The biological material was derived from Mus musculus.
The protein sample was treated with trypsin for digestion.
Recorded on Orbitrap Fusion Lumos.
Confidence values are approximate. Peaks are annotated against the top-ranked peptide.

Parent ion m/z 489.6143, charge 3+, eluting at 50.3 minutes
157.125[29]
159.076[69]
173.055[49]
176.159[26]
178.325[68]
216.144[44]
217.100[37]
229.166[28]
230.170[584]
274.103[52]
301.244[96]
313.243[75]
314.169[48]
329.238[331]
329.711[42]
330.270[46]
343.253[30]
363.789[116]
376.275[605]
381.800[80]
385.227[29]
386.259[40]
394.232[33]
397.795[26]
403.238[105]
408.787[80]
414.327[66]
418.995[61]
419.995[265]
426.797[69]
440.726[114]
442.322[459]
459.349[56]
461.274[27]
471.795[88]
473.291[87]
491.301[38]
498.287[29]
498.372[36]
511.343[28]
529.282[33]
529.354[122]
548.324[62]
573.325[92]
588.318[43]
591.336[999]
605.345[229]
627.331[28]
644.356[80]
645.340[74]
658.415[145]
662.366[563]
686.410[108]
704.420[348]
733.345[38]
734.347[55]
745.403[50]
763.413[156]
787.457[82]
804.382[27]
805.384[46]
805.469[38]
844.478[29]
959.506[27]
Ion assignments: 376.275 [y1], 605.345 [y3], 662.366 [y4], 763.413 [y5], 329.238 [b1], 591.336 [b3], 704.420 [b4], 805.469 [b5], 473.291 [y2-NH3], 588.318 [y3-NH3], 644.356 [y4-H2O], 645.340 [y4-NH3], 745.403 [y5-H2O], 573.325 [b3-H2O], 686.410 [b4-H2O], 787.457 [b5-H2O], 844.478 [b6-H2O], 959.506 [b7-H2O], 301.244 [a1], 159.076 [TG internal], 173.055 [GD internal], 274.103 [TGD internal], 230.170 [whole tag]
Suggested sequence: [TMT6plex]-VVM[Dioxidation]ITGDNK[TMT6plex] 0.85
Modifications: a TMT 6/10/11-plex tag on the N-terminus, dioxidation on M3 and a TMT 6/10/11-plex tag on K9; Formula: C57[13C]8H113N13[15N]2O20S; Intensity explained: 63%; Cleavages seen: 6 of 8; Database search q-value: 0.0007; Protein: Sarcoplasmic/endoplasmic reticulum calcium ATPase 3 (Atp2a3, Q64518); Position in protein: 621-629; Organism: Mus musculus; Measured neutral mass: 1465.821 Da